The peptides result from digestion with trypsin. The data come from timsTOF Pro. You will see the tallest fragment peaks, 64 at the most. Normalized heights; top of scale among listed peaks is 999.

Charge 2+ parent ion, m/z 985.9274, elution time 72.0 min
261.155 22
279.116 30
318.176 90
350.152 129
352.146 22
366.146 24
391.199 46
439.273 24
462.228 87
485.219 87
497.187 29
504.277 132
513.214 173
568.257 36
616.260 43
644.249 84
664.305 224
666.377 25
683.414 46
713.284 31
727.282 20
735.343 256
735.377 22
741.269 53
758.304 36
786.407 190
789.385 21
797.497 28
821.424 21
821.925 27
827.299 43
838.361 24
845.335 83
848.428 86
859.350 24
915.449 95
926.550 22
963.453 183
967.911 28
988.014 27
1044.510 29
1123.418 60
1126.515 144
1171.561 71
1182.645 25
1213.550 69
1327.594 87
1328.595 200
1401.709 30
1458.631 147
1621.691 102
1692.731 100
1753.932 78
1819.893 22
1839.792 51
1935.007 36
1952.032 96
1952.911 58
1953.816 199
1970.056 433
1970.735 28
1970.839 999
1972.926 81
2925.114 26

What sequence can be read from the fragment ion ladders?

A precursor at m/z 985.9274 with charge 2+ means a neutral mass of 1969.840 Da.

Reading the y ions from the C-terminus, with water plus a proton (19.018) as the start:
y 261.155: +242.137 = possibly E + L/I, or K + N
y 318.176: +57.021 = G
y 504.277: +186.101 = possibly S + V
y 664.305: +160.028 = C(+57.02)
y 735.343: +71.038 = A
y 848.428: +113.085 = L/I
y 963.453: +115.025 = D
y 1126.515: +163.062 = Y
y 1213.550: +87.035 = S
y 1327.594: +114.044 = N
y 1458.631: +131.037 = M
y 1621.691: +163.060 = Y
y 1692.731: +71.040 = A
y 1839.792: +147.061 = F
Last y -> MH+ (whole peptide): 131.06 = M

b ions: N-terminus first, starting mass one proton (1.007):
b2 279.116: +278.109 = possibly D + Y, or F + M
b3 350.152: +71.036 = A
b4 513.214: +163.062 = Y
b5 644.249: +131.035 = M
b6 758.304: +114.055 = N
b7 845.335: +87.031 = S
b9 1123.418: +278.083 = possibly D + Y, or M + M(+15.99)

Reading, N- to C-terminus: MFAYMNSYDLAC[Carbamidomethyl][186.101 Da]G[242.137 Da] (unresolved stretches are given as masses). Read L as L or I.

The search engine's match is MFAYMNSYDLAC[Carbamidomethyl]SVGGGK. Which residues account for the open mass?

186.101 = SV (calculated 186.100)
242.137 = GGK (calculated 242.138)
Its calculated mass is 1969.837 Da, and the precursor gives 1969.840.

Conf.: confident
Assigned peaks: 261.155 y3, 279.116 b2, 318.176 y4, 350.152 b3, 366.146 int(AYM), 485.219 a4, 504.277 y6, 513.214 b4, 616.260 a5, 644.249 b5, 664.305 y7, 735.343 y8, 741.269 b6-NH3, 758.304 b6, 838.361 y16-NH3++, 845.335 b7, 848.428 y9, 963.453 y10, 1123.418 b9, 1126.515 y11, 1213.550 y12, 1327.594 y13, 1458.631 y14, 1621.691 y15, 1692.731 y16, 1839.792 y17, 1970.839 p